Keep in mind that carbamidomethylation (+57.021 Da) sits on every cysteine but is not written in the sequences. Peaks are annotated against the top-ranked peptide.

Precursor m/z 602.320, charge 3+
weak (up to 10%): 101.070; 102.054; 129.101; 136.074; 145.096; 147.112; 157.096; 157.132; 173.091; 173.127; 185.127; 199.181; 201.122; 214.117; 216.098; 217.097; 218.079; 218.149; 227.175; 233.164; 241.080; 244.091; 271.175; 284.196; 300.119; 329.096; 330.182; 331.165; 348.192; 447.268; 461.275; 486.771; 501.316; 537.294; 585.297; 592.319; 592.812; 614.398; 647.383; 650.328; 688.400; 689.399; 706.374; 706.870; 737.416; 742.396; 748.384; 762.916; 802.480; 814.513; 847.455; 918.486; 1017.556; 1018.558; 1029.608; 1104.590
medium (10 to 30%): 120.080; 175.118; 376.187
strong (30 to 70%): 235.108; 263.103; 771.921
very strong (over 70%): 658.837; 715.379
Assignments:
175.118  y1 +R
486.771  y9^2
537.294  y10^2 +T
658.837  y12^2 +DQ
715.379  y13^2 +L
771.921  y14^2 +I
263.103  b2 +N(deam)F
376.187  b3 +I
742.396  y7-NH3
592.319  y11-H2O^2
592.812  y11-NH3^2
650.328  y12-NH3^2
706.374  y13-H2O^2
706.870  y13-NH3^2
762.916  y14-H2O^2
235.108  a2
348.192  a3
199.181  internal IL-CO
214.117  internal NV
216.098  internal TN
227.175  internal IL
244.091  internal DQ
101.070  immonium Q
120.080  immonium F
Peptide: N(deam)FILDQTNVSAAAQRR
Confidence: good
Mods: deamidation on N1
Matched intensity: 78%
From protein: Heterogeneous nuclear ribonucleoprotein U (HNRNPU, Q00839)
Position in protein: 576-591
Protein's organism: Homo sapiens
Observed mass: 1803.938 Da
Stretches of unproven order: N1-F2, D5-Q6, N8-R15

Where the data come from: Biological source: Homo sapiens. Recorded for this sample: strain: K562; material: nuclear fraction; extract: total protein; method: nanoLC-MS/MS Q Exactive Plus, data-dependent. The peptides come from proteins digested with trypsin. Fragmentation | HCD.